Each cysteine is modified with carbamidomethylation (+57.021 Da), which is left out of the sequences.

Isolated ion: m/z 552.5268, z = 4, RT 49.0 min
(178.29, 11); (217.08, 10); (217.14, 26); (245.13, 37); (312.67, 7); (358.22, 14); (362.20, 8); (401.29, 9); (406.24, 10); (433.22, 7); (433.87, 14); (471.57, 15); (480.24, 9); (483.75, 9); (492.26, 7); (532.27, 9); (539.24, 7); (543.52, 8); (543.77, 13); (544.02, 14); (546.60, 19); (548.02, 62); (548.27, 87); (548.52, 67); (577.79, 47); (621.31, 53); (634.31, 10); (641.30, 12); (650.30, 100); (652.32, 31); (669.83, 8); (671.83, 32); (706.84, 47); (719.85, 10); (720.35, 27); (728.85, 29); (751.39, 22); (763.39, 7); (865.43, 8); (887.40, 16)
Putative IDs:
  WGHSAIVNTSGNGDCHIILR 0.99
Modifications: only the fixed ones
Calculated monoisotopic mass: 2206.0702 Da
Precursor mass error: +3.6 ppm
Intensity explained: 54%
Bond coverage: 9 of 19
Protein match: Phospho-2-dehydro-3-deoxyheptonate aldolase, Phe-sensitive (aroG, P0AB92)
Location: 215-234
Organism: Escherichia coli
Neutral mass: 2206.078 Da
Peaks accounted for: 401.29: y3; 406.24: y6^2; 433.22: b8^2; 483.75: b9^2; 492.26: y8^2; 539.24: b5; 548.02: precursor-H2O^4; 548.27: precursor-NH3^4; 548.52: precursor-NH3^4 iso1; 577.79: y10^2; 621.31: y11^2; 634.31: b6-H2O; 652.32: b6; 671.83: y12^2; 719.85: y13-H2O^2; 728.85: y13^2; 751.39: b7; 865.43: b8

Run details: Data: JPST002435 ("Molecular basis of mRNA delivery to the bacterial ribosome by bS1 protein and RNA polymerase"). Taxonomy: Escherichia coli. Sample details: fraction: peptide SEC fraction 11. Protein digestion was performed with trypsin. The mass spectrometer used was Orbitrap Fusion Lumos, with HCD as the fragmentation method.